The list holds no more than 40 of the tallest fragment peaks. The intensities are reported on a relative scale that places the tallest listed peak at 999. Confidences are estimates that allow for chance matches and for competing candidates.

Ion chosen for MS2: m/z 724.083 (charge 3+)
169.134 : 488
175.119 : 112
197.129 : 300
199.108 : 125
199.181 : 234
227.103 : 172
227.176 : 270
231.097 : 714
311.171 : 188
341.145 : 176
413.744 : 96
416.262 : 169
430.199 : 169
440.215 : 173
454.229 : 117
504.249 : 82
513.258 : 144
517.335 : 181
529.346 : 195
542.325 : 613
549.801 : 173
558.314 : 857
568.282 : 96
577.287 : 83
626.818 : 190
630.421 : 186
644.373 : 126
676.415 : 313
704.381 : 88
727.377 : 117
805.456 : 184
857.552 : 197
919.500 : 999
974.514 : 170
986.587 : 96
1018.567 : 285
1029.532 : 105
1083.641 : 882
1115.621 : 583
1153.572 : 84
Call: LLVGGFGLC(+57.02)GIPENLISGLLK
Estimated confidence: fairly high, 90%
Modified residues: carbamidomethylation on C9
Molecular formula: C100H168N24O27S
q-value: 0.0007
From protein: Succinyl-CoA:3-ketoacid-coenzyme A transferase (PSYICH_LOCUS3813, A0A9P0G913)
Position in protein: 62-82
Protein's organism: Psylliodes chrysocephalus
Residues the ladder does not order: V3-G7, L8-G10, N14-L15, S17-K21
What each peak is: y5 (517.335), y6 (630.421), y8 (857.552), y9 (986.587), y10 (1083.641), y10++ (542.325), b2 (227.176), b7 (644.373), b10 (974.514), a2 (199.181), int(PEN) (341.145), int(IPEN) (454.229)

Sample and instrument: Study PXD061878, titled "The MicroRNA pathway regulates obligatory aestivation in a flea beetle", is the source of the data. The biological material was derived from Psylliodes chrysocephalus. Recorded for this sample: material: whole body, adult females (pool of 4). Protease: trypsin. MS instrument: Q Exactive | fragmentation: HCD.